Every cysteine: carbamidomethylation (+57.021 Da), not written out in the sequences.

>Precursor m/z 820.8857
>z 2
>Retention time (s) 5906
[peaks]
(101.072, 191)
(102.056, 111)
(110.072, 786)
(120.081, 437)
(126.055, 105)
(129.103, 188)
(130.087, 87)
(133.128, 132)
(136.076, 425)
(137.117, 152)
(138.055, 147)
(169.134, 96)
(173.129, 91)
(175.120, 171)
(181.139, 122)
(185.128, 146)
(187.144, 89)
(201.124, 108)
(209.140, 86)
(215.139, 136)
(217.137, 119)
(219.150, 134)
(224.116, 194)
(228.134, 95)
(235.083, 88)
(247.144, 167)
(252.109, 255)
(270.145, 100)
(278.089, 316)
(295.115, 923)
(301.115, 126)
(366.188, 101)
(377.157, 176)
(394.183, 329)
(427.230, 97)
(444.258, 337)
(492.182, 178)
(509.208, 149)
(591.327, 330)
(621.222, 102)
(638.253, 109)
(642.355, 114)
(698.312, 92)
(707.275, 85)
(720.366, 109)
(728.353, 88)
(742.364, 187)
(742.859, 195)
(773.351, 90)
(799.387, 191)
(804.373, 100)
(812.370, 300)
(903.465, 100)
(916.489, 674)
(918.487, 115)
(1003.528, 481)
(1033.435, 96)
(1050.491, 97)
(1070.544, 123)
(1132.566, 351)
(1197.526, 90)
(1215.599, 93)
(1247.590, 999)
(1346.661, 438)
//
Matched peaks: y1 at 175.120; y4 at 444.258; y5 at 591.327; y6 at 720.366; y8 at 916.489; y9 at 1003.528; y10 at 1132.566; y11 at 1247.590; y12 at 1346.661; y13^2 at 742.364; b2 at 295.115; b3 at 394.183; b4 at 509.208; b5 at 638.253; b10 at 1197.526; y4-NH3 at 427.230; b2-NH3 at 278.089; b3-NH3 at 377.157; b4-NH3 at 492.182; b5-NH3 at 621.222; b6-H2O at 707.275; a3 at 366.188; p-NH3^2 at 812.370; int PAT at 270.145; Imm-E at 102.056; Imm-H at 110.072; Imm-F at 120.081; y13^2 M+1 at 742.859
Assignment: [+43.0058]-NHVDESPVEFPATR
Confidence: 99%
Other contenders: none
Elemental formula: C70H105N21O25
Monoisotopic mass: 1639.7590 Da
Share of listed intensity explained: 64%
Backbone bonds with an ion: 10 of 13
Source protein: DNA (cytosine-5)-methyltransferase 3B (DNMT3B, Q9UBC3)
Position in protein: 131-144
Taxon: Homo sapiens
Residues the ladder does not order: P7-V8, P11-T13

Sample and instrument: The sample was prepared from Homo sapiens. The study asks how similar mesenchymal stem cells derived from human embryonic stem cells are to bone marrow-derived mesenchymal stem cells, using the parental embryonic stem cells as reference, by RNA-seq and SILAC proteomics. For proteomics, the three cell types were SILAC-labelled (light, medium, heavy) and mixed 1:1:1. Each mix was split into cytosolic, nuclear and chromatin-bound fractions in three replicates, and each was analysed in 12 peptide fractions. Sample details: material: cultured cells; method: SILAC triplex (light, medium, heavy), Q Exactive HCD DDA; mixed cell types: embryonic stem cells, embryonic stem cell-derived MSC, bone marrow-derived MSC; extract: nuclear protein fraction; fraction: 2. Proteolytic enzyme: trypsin. Method used for fragmentation: HCD.